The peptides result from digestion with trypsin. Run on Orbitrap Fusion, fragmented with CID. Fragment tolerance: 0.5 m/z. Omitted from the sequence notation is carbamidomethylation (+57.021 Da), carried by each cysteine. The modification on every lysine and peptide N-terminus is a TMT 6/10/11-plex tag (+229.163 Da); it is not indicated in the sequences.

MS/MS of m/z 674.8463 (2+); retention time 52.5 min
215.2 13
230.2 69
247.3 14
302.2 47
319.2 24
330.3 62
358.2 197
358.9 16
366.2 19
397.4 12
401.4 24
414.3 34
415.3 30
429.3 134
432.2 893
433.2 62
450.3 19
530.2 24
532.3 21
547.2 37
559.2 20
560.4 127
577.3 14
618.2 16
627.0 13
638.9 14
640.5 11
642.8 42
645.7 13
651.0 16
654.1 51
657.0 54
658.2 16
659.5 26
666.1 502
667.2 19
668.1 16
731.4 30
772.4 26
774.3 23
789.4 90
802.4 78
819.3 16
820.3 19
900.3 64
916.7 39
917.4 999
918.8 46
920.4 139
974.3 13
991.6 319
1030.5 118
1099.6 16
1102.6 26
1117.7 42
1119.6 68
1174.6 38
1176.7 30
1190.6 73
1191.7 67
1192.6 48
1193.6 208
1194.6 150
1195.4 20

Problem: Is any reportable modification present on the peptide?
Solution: The answer is no.

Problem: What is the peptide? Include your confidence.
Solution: QAMNGADISGR (prob. 0.99)

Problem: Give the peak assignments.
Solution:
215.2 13 unknown
230.2 69 unknown
247.3 14 unknown
302.2 47 y_3-NH3
319.2 24 y_3
330.3 62 a_1
358.2 197 b_1
358.9 16 unknown
366.2 19 unknown
397.4 12 unknown
401.4 24 a_2
414.3 34 y_4-H2O
415.3 30 unknown
429.3 134 b_2
432.2 893 y_4
433.2 62 y_4 M+1
450.3 19 unknown
530.2 24 y_5-NH3
532.3 21 a_3
547.2 37 y_5
559.2 20 unknown
560.4 127 b_3
577.3 14 unknown
618.2 16 unknown
627.0 13 unknown
638.9 14 unknown
640.5 11 unknown
642.8 42 unknown
645.7 13 unknown
651.0 16 unknown
654.1 51 unknown
657.0 54 unknown
658.2 16 unknown
659.5 26 unknown
666.1 502 precursor-H2O²⁺
667.2 19 unknown
668.1 16 unknown
731.4 30 b_5
772.4 26 y_8-NH3
774.3 23 unknown
789.4 90 y_8
802.4 78 b_6
819.3 16 unknown
820.3 19 unknown
900.3 64 unknown
916.7 39 unknown
917.4 999 b_7
918.8 46 unknown
920.4 139 y_9
974.3 13 unknown
991.6 319 y_10
1030.5 118 b_8
1099.6 16 b_9-H2O
1102.6 26 unknown
1117.7 42 b_9
1119.6 68 unknown
1174.6 38 b_10
1176.7 30 unknown
1190.6 73 unknown
1191.7 67 unknown
1192.6 48 unknown
1193.6 208 unknown
1194.6 150 unknown
1195.4 20 unknown

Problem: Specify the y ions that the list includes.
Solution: y3, y4, y5, y8, y9 and y10.

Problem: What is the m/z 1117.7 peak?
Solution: At m/z 1117.7 the ion is b_9, which denotes the first 9 residues (QAMNGADIS), charge 1+.

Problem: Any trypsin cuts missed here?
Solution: Count: 0.